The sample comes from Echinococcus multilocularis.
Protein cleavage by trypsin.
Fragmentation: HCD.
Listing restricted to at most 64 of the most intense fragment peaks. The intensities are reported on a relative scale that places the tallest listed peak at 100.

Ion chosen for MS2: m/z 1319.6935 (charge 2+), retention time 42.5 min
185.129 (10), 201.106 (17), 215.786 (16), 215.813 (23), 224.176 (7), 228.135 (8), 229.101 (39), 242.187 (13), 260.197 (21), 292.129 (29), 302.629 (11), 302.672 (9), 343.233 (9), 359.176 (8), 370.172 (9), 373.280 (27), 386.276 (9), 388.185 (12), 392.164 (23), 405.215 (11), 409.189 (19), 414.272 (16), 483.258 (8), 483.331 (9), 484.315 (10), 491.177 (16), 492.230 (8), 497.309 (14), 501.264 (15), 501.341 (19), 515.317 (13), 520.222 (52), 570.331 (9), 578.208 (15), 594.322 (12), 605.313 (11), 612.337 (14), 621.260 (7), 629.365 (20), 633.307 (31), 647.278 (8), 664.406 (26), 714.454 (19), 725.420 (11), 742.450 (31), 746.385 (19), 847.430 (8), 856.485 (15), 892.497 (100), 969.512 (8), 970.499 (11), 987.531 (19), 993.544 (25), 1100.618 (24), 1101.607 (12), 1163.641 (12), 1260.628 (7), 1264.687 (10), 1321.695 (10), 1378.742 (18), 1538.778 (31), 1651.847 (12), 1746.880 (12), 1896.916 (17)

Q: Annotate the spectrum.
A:
y7: 892.497
internal-PMYQ: 520.222
internal-PM: 229.101
y14: 1538.778
b7: 742.450
internal-PMYQL: 633.307
internal-YQ: 292.129
y3: 373.280
y5: 664.406
y8: 993.544
b10: 1100.618
internal-PMY: 392.164
y2: 260.197
b6: 629.365
a7: 714.454
b9: 987.531
y4: 501.341
y13: 1378.742
internal-PM-CO: 201.106
y17: 1896.916
b4: 414.272
b8: 856.485
b5-H2O: 497.309
b6-NH3: 612.337
b2: 242.187
b5: 515.317
y10: 1163.641
y15: 1651.847
internal-TATN: 388.185
b17: 1746.880
b9-NH3: 970.499
b7-NH3: 725.420
internal-YQL: 405.215
y4-NH3: 484.315
y11: 1264.687
y12: 1321.695
b3: 343.233
y4-H2O: 483.331
a4: 386.276
internal-NI: 228.135
b9-H2O: 969.512
internal-INM: 359.176
b11: 1260.628
b2-H2O: 224.176

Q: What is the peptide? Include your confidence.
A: KLTATNINMIC(+57.02)GGTGLTPMYQLLK - near certain, 99%

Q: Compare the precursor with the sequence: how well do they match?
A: Error in ppm: +1.2 (calculated m/z 1319.6919).

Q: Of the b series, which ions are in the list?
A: b2, b3, b4, b5, b6, b7, b8, b9, b10, b11 and b17.

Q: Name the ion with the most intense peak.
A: The signal at m/z 892.497 is annotated y7: the last 7 residues (PMYQLLK), charge 1+.

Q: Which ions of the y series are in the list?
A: y2, y3, y4, y5, y7, y8, y10, y11, y12, y13, y14, y15 and y17.